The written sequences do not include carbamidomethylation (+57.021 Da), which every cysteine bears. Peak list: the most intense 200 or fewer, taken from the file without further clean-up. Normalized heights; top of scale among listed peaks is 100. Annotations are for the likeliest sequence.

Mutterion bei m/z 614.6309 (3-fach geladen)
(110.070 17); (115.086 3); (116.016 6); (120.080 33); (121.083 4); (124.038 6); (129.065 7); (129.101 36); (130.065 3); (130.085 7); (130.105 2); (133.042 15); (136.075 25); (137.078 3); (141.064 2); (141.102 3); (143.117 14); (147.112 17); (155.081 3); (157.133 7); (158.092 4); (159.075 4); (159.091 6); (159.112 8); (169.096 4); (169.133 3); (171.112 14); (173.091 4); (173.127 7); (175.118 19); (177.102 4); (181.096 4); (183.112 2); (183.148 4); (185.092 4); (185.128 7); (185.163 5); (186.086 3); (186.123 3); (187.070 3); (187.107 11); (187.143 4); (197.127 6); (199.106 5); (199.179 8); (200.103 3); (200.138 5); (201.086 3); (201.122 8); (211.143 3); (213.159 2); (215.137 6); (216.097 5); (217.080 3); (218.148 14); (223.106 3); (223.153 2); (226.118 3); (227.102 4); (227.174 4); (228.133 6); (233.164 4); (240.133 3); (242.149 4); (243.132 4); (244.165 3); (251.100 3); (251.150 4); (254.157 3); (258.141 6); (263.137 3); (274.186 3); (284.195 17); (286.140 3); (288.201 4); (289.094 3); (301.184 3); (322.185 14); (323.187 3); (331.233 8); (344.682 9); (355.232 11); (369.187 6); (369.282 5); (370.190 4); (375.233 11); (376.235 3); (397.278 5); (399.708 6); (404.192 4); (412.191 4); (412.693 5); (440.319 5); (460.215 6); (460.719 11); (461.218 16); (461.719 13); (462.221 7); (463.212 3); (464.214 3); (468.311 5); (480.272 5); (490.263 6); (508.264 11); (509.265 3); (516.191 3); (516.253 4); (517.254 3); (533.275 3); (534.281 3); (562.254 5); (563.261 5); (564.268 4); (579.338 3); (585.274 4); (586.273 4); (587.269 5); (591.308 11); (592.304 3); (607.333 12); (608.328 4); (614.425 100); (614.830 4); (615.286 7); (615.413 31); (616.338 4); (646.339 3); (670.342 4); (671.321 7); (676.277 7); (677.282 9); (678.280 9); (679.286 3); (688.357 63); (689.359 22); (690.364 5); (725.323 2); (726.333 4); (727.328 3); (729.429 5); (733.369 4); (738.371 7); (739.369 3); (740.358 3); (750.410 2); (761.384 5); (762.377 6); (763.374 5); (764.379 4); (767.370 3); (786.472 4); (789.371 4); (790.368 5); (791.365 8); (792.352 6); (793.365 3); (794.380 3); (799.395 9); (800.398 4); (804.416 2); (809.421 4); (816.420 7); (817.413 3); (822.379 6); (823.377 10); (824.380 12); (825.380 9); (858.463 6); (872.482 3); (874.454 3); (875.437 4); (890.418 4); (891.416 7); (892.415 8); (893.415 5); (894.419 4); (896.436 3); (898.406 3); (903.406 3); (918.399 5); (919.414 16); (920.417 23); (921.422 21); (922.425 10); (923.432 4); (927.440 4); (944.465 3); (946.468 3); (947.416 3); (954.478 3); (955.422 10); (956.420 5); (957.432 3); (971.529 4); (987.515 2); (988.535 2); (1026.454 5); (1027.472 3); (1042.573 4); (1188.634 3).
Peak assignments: H immonium at 110.070, C(cam) immonium at 133.042, a2 at 157.133, y1-17 at 158.092, W immonium at 159.091, y1 at 175.118, b2 at 185.128, y2 at 274.186, int. CGA at 289.094, b3 at 322.185, b3+i at 323.187, y6^2 at 344.682, y3 at 375.233, y3+i at 376.235, y7-18^2 at 399.708, a4 at 480.272, y4 at 490.263, b4 at 508.264, b4+i at 509.265, a5 at 579.338, y5 at 591.308, b5 at 607.333, y6-18 at 670.342, y6 at 688.357, y6+i at 689.359, y6+2i at 690.364, b13-18^2 at 725.323, b6 at 738.371, b6+i at 739.369, y7-17 at 799.395, y7-17+i at 800.398, y7 at 816.420, b7 at 898.406, y9-17 at 927.440, y9 at 944.465, b8 at 955.422, b8+i at 956.420, b8+2i at 957.432, b9 at 1026.454
Putative IDs:
1. ALHWVMCGAQPTDTVR, very high, 99%
Mods: only the fixed ones; Calculated mass: 1840.8713 Da; Precursor mass error: -0.2 ppm; Explained intensity: 24%; Observed mass: 1840.871 Da; Order not shown by the fragments: A1-L2

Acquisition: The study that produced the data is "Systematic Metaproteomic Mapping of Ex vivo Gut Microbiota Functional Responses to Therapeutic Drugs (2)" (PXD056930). Ex vivo fecal microbiota cultured with drugs; proteins trypsin-digested; label-free nanoLC-MS/MS on C18 tip column, 1 h gradient, Orbitrap Exploris 480, DDA top-15 HCD. Sample details: organism: human gut metagenome; material: feces (ex vivo cultured gut microbiota). Proteolytic enzyme: trypsin. The measurements used Orbitrap Exploris 480 as the mass spectrometer and HCD for fragmentation.